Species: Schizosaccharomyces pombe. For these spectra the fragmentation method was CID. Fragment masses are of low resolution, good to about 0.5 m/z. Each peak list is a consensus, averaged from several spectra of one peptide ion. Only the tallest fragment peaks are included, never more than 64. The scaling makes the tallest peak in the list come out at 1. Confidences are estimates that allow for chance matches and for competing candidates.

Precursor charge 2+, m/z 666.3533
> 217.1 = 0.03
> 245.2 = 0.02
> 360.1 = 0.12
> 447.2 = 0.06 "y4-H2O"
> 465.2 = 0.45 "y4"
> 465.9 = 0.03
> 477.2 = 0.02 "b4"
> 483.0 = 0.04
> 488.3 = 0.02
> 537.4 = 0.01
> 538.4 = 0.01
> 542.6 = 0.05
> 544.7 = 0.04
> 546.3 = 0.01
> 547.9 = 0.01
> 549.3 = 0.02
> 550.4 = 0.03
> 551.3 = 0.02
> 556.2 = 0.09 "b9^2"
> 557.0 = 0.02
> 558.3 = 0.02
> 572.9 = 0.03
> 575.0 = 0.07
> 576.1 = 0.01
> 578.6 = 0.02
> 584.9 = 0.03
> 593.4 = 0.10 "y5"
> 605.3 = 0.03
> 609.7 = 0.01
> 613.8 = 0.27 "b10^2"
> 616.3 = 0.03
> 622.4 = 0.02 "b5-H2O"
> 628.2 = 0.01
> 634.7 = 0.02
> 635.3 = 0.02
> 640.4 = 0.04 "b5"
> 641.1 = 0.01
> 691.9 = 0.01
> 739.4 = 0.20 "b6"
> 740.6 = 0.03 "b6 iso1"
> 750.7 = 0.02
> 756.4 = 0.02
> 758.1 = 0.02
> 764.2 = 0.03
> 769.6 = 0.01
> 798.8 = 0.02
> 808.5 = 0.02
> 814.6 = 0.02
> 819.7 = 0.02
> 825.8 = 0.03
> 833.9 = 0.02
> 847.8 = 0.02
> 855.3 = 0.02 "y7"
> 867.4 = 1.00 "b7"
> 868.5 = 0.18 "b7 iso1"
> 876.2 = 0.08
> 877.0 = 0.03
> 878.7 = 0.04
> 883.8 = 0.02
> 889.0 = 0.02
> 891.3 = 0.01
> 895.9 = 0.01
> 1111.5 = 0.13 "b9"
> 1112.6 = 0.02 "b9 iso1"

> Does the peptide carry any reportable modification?
No, nothing to report.

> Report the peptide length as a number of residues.
11 residues long.

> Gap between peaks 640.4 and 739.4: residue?
The gap is 99.0, which matches valine (V), residue mass 99.1.

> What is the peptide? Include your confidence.
IIHIYVQPFDS, 0.99